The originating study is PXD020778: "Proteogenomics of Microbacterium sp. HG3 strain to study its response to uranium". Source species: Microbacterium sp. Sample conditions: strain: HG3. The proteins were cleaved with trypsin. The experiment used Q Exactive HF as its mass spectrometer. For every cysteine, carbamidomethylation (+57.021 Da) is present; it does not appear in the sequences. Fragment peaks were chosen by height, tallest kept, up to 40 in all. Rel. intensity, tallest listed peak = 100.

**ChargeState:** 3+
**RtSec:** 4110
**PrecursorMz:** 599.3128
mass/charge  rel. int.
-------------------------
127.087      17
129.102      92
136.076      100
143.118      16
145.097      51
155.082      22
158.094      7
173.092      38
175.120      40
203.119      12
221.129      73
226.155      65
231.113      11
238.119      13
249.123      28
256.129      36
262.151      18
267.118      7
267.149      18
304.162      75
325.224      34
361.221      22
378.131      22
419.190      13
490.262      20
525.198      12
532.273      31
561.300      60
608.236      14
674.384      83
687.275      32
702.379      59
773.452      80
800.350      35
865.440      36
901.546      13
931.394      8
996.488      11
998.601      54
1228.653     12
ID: ATTFFDDPKVIAEVSR
Posterior probability: 99%
Next best: none found
Modifications: none; Molecular formula: C81H126N20O26; Bonds covered: 11 of 15; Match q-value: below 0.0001; Measured neutral mass: 1794.917 Da; Residues the ladder does not order: A1-T2, T3-F5
Assigned peaks: [(175.120, "y(1)+"), (262.151, "y(2)+"), (361.221, "y(3)+"), (490.262, "y(4)+"), (561.300, "y(5)+"), (674.384, "y(6)+"), (773.452, "y(7)+"), (901.546, "y(8)+"), (998.601, "y(9)+"), (1228.653, "y(11)+"), (173.092, "b(2)+"), (158.094, "y(1)-NH3+"), (155.082, "b(2)-H2O+"), (256.129, "b(3)-H2O+"), (145.097, "a(2)+"), (325.224, "PKV internal"), (378.131, "FDD internal"), (525.198, "FFDD internal")]